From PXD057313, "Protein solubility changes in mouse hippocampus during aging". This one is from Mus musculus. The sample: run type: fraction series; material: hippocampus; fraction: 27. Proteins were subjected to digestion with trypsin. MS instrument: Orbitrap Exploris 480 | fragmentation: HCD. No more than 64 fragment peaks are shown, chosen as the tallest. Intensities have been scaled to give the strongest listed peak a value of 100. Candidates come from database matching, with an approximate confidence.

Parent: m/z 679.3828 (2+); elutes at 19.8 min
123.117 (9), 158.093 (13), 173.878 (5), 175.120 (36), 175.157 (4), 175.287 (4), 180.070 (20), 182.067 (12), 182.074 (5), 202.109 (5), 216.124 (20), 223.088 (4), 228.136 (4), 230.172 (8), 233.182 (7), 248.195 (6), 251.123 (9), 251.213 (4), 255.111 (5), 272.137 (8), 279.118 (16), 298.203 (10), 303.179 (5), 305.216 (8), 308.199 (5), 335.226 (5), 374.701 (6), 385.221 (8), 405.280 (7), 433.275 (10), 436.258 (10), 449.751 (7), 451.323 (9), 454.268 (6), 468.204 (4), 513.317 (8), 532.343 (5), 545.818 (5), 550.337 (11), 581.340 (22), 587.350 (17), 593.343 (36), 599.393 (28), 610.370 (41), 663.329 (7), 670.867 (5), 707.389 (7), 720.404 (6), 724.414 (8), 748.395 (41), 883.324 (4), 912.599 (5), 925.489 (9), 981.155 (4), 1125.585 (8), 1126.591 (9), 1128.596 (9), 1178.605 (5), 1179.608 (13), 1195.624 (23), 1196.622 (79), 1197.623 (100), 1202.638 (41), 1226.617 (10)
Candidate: [+304.2071]-QSNNPPLQR (very strong, 99%)
Modified residues: a TMTpro tag on the N-terminus; Elemental formula: C51[13C]7H97N17[15N]2O18; Calculated monoisotopic mass: 1356.7435 Da; Precursor mass error: +5.6 ppm; Cleavages seen: 6 of 8; Protein match: Cleavage and polyadenylation specificity factor subunit 4 (Cpsf4, E0CXT7); Protein positions: 191-199; Species: Mus musculus; Precursor neutral mass: 1356.751 Da; Order taken from the database: S2-N3, P6-L7
Peak assignments: 175.120 y1, 303.179 y2, 513.317 y4, 610.370 y5, 724.414 y6, 925.489 y8, 433.275 b1, 748.395 b4, 158.093 y1-NH3, 593.343 y5-NH3, 707.389 y6-NH3, 405.280 a1, 720.404 a4, 670.867 precursor-NH3²⁺, 308.199 internal PPL, 436.258 internal PPLQ, 305.216 whole tag